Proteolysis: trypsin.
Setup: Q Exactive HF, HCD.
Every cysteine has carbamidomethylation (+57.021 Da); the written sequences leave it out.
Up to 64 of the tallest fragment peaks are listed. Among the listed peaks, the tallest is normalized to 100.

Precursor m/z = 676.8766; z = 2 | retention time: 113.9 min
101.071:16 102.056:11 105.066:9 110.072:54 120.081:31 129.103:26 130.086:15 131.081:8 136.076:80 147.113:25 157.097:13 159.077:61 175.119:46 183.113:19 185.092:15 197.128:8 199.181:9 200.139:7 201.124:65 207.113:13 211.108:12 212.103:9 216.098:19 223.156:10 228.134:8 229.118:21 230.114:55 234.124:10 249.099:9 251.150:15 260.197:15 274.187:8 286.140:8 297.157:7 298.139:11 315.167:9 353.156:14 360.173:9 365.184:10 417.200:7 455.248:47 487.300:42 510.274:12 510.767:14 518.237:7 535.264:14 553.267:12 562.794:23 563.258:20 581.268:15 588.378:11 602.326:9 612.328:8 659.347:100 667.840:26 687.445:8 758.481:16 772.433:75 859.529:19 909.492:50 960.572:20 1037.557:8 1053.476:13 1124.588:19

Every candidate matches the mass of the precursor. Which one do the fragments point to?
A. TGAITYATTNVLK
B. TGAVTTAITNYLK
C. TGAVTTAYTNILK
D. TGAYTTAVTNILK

TGAYTTAVTNILK, listed as D.

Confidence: 99%
Matched peaks:
- 129.10: y1-H2O
- 130.09: y1-NH3
- 131.08: a2
- 136.08: immonium Y
- 147.11: y1
- 159.08: b2
- 212.10: b3-H2O
- 230.11: b3
- 260.20: y2
- 297.16: int VTN-H2O
- 315.17: int VTN
- 588.38: y5
- 687.45: y6
- 758.48: y7
- 859.53: y8
- 960.57: y9